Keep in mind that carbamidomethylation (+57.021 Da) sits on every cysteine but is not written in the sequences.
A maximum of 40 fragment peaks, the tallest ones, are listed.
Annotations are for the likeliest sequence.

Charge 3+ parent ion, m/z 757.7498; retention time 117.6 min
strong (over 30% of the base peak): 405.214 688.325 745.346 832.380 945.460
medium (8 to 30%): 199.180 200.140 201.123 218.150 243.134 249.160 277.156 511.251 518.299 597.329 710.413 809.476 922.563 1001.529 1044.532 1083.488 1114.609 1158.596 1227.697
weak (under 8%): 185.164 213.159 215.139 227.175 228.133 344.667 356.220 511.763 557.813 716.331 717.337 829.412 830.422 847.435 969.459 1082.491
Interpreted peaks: 688.325 = y6 | 344.667 = y6^2+ | 745.346 = y7 | 832.380 = y8 | 945.460 = y9 | 1044.532 = y10 | 277.156 = b2 | 405.214 = b3 | 518.299 = b4 | 1001.529 = b9 | 1114.609 = b10 | 1227.697 = b11 | 249.160 = a2 | 185.164 = int(LV-28) | 199.180 = int(LL-28) | 201.123 = int(LS) | 213.159 = int(LV) | 215.139 = int(EL-28) | 227.175 = int(LL) | 243.134 = int(EL) | 356.220 = int(ELL)
Leading candidate: LYQLPGSELLLVLSGPETEGR
Estimated probability: 90%
Elemental formula: C102H167N25O33; Calculated monoisotopic mass: 2270.2158 Da; Bond coverage: 10 of 20; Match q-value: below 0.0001; Source protein: Probable cyclic di-GMP phosphodiesterase PdeA (pdeA, P23842); Protein positions: 393-413; Protein's organism: Escherichia coli; Measured neutral mass: 2270.228 Da; Residues the ladder does not order: L1-Y2, P5-L9, P16-R21

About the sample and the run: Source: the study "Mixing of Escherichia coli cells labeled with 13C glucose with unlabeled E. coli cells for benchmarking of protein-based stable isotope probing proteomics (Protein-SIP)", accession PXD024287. The sample was obtained from Escherichia coli. Sample details: strain: K-12; material: cell pellet; medium: M9 minimal medium with glucose. Peptides were generated by digestion with trypsin. MS2 spectra: HCD, acquired on Q Exactive Plus.